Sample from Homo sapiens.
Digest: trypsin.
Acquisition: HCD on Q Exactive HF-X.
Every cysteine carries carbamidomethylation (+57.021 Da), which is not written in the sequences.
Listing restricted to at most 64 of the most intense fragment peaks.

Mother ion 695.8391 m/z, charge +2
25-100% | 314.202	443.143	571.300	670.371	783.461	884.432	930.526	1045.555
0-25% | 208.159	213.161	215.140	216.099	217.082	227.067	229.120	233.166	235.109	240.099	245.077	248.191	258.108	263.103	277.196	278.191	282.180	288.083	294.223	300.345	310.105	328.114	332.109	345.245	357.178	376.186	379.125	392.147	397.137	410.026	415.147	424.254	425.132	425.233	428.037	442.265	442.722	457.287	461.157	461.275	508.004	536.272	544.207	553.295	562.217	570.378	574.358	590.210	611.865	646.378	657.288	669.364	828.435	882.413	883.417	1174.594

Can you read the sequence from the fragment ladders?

The precursor at m/z 695.8391, charge 2+, has a neutral mass of 1389.664 Da.

y ions read from the C-terminal end; the starting point is water plus a proton (19.018):
y? 314.202: +295.184 = residues left unassigned
y? 442.265: +128.063 = Q
y? 571.300: +129.035 = E
y? 670.371: +99.071 = V
y? 783.461: +113.090 = L/I
y? 930.526: +147.065 = F
y? 1045.555: +115.029 = D
y? 1174.594: +129.039 = E
Gap between the last y ion and the whole peptide (MH+): 216.08 = a gap consistent with D + T, or E + S

b series, reading in from the N-terminus, initial value a proton (1.007):
b2 217.082: +216.075 = a gap consistent with D + T, or E + S
b4 461.157: +244.075 = a gap consistent with D + E, or M(+15.99) + P

That gives (216.075 Da)EDFLVEQ(295.184 Da); these steps do not settle the rest. Leu and Ile weigh the same, so both are written L.

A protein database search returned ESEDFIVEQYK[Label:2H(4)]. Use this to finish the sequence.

The gap of 216.075 is ES, calculated 216.075.
The gap of 295.184 is YK[Label:2H(4)], calculated 295.183.
Calculated mass 1389.660 Da; observed 1389.664 Da.

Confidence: secure
Fragment assignments: 213.161 = int IV, 217.082 = b2, 227.067 = int ED-H2O, 229.120 = int VE, 235.109 = int DF-CO, 240.099 = int EQ-H2O, 245.077 = int ED, 258.108 = int EQ, 263.103 = int DF, 314.202 = y2, 328.114 = b3-H2O, 332.109 = int SED, 357.178 = int VEQ, 376.186 = int DFI, 392.147 = int EDF, 424.254 = y3-H2O, 425.233 = y3-NH3, 442.265 = y3, 443.143 = b4-H2O, 461.157 = b4, 553.295 = y4-H2O, 571.300 = y4, 590.210 = b5-H2O, 670.371 = y5, 783.461 = y6, 930.526 = y7, 1045.555 = y8, 1174.594 = y9